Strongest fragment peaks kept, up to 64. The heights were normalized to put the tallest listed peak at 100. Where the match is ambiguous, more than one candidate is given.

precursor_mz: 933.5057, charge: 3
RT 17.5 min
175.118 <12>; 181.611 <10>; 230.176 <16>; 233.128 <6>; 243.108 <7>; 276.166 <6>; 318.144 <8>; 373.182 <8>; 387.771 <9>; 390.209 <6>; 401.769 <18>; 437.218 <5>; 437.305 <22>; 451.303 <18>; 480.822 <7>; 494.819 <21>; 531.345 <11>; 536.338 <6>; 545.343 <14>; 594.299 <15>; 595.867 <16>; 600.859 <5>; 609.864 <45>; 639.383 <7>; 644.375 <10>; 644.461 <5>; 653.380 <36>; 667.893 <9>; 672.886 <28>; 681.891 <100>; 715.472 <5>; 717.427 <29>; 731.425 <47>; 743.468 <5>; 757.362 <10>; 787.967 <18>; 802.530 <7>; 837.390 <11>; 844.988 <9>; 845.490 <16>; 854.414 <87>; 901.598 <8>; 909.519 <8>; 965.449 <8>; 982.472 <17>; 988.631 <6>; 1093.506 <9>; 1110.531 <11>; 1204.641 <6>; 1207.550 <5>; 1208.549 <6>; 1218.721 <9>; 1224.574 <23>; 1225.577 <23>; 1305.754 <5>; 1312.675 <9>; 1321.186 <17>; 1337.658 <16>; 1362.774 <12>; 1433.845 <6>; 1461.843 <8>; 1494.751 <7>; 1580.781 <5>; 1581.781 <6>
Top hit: [+229.1629]-GK[+229.1629]GTVSTESGVLNQQPYGFNTR
Match confidence: 99%
Mods: a TMT 6/10/11-plex tag on the N-terminus and a TMT 6/10/11-plex tag on K2 | Molecular formula: C116[13C]8H198N32[15N]2O39 | Monoisotopic mass: 2797.4765 Da | Precursor error: +6.7 ppm | Cleavages seen: 18 of 21 | Taxon: Escherichia coli | Precursor neutral mass: 2797.495 Da | Order taken from the database: G1-K2, G3-T4, G18-F19
Annotation:
175.118 <12> [y1]; 181.611 <10> [?]; 230.176 <16> [?]; 233.128 <6> [?]; 243.108 <7> [internal NQ]; 276.166 <6> [y2]; 318.144 <8> [?]; 373.182 <8> [y3-17]; 387.771 <9> [?]; 390.209 <6> [y3]; 401.769 <18> [b4^2+]; 437.218 <5> [?]; 437.305 <22> [?]; 451.303 <18> [b5^2+]; 480.822 <7> [?]; 494.819 <21> [b6^2+]; 531.345 <11> [?]; 536.338 <6> [b7-18^2+]; 545.343 <14> [b7^2+]; 594.299 <15> [y5]; 595.867 <16> [?]; 600.859 <5> [b8-18^2+]; 609.864 <45> [b8^2+]; 639.383 <7> [?]; 644.375 <10> [b9-18^2+]; 644.461 <5> [b2]; 653.380 <36> [b9^2+]; 667.893 <9> [?]; 672.886 <28> [b10-18^2+]; 681.891 <100> [b10^2+]; 715.472 <5> [?]; 717.427 <29> [?]; 731.425 <47> [b11^2+]; 743.468 <5> [?]; 757.362 <10> [y6]; 787.967 <18> [b12^2+]; 802.530 <7> [b4]; 837.390 <11> [y7-17]; 844.988 <9> [b13^2+]; 845.490 <16> [b13^2+ iso1]; 854.414 <87> [y7]; 901.598 <8> [b5]; 909.519 <8> [?]; 965.449 <8> [y8-17]; 982.472 <17> [y8]; 988.631 <6> [b6]; 1093.506 <9> [y9-17]; 1110.531 <11> [y9]; 1204.641 <6> [?]; 1207.550 <5> [y10-17]; 1208.549 <6> [y10-17 iso1]; 1218.721 <9> [b8]; 1224.574 <23> [y10]; 1225.577 <23> [y10 iso1]; 1305.754 <5> [b9]; 1312.675 <9> [b21^2+]; 1321.186 <17> [?]; 1337.658 <16> [y11]; 1362.774 <12> [b10]; 1433.845 <6> [a11]; 1461.843 <8> [b11]; 1494.751 <7> [?]; 1580.781 <5> [y14]; 1581.781 <6> [y14 iso1]

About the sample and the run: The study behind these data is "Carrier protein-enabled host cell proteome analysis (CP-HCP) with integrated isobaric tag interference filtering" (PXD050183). Derived from Escherichia coli. Sample conditions: strain: DH5-alpha; material: cell lysate digest; medium: LB broth. The protease used was trypsin. Note that the data were acquired on Orbitrap Fusion with HCD fragmentation.